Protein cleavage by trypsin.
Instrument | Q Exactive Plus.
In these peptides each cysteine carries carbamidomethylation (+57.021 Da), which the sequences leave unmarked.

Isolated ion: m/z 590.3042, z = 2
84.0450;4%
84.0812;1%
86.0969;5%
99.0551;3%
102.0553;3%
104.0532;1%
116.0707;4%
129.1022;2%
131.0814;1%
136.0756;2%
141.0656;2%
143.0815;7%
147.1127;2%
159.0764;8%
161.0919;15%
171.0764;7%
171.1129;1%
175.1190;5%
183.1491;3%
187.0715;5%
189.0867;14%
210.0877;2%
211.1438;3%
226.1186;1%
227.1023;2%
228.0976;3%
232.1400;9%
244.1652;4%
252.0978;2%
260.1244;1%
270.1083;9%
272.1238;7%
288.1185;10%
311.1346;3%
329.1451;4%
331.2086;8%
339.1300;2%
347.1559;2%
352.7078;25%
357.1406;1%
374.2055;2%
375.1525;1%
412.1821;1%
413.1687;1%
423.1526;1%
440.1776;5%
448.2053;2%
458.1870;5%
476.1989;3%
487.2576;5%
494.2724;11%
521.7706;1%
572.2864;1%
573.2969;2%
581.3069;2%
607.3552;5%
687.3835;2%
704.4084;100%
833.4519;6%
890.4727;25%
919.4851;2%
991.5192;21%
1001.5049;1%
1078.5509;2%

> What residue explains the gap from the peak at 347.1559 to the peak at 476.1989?
The gap equals 129.0430 and corresponds to glutamate (E), which has a residue mass of 129.0426.

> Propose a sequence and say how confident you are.
TSTGEPLYVGR (almost certain)

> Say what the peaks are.
y1 (175.12) | y2 (232.14) | y3 (331.21) | y4 (494.27) | y5 (607.36) | y6 (704.41) | y6^2 (352.71) | y7 (833.45) | y8 (890.47) | y9 (991.52) | y10 (1078.55) | b2 (189.09) | b4 (347.16) | b5 (476.20) | y6-17 (687.38) | y9-18^2 (487.26) | b2-18 (171.08) | b3-18 (272.12) | b4-18 (329.15) | b5-18 (458.19) | a2 (161.09) | a5 (448.21) | TG-28 internal (131.08) | TG-18 internal (141.07) | TG internal (159.08) | PL-28 internal (183.15) | GE internal (187.07) | PL internal (211.14) | EP internal (227.10) | TGE-18 internal (270.11) | TGE internal (288.12) | PLY internal (374.21) | STGE internal (375.15) | Imm-E-18 (84.05) | Imm-L/I (86.10) | Imm-E (102.06) | Imm-Y (136.08)

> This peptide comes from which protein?
Uncharacterized protein (NEZAVI_LOCUS11863, A0A9P0HK59), residues 108 to 118.

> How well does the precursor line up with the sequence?
Since the calculated m/z is 590.3039, the error works out to +0.6 ppm.

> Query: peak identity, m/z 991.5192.
The peak at m/z 991.5192 is the ion y9, which here means the last 9 residues (TGEPLYVGR), charge 1+.

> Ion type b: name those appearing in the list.
b2, b4 and b5.